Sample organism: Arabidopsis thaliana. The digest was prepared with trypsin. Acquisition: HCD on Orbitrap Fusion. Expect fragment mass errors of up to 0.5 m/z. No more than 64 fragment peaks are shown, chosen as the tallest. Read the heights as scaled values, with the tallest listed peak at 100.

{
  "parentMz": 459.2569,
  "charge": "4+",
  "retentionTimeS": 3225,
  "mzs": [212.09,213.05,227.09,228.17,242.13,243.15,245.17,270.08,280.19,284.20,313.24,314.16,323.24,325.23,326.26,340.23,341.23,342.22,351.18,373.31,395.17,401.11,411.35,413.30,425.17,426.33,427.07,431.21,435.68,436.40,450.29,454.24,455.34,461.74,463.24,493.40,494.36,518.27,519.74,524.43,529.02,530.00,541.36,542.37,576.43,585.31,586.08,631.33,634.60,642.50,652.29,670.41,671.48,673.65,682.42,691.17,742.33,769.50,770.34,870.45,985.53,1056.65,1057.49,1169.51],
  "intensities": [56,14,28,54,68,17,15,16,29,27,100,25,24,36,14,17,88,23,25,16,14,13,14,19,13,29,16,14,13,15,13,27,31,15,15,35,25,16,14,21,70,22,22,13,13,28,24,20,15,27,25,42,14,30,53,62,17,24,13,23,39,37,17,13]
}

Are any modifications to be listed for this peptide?
None to report.

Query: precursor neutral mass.
Take the m/z, subtract 1.00728, multiply what remains by 4, and you get 1832.998 Da.

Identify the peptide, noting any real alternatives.
1) LAGVIPNLADTVEKEHK 99%

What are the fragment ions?
313.24 → a4
341.23 → b4
529.02 → y9^2
242.13 → b3
691.17 → y12^2
670.41 → y5
985.53 → y8
1056.65 → y9
493.40 → y8^2
426.33 → a5
585.31 → y10^2
284.20 → y2
642.50 → y11^2
454.24 → b5
769.50 → y6
323.24 → b4-H2O
870.45 → y7
541.36 → y4
413.30 → y3
1057.49 → y9+i
671.48 → y5+i
770.34 → y6+i
576.43 → y10-H2O^2
1169.51 → y10

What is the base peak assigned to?
For m/z 313.24, the assignment is a4: the first 4 residues (LAGV), charge 1+, minus CO.

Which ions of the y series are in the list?
y2, y3, y4, y5, y6, y7, y8, y9, y10, y11 and y12.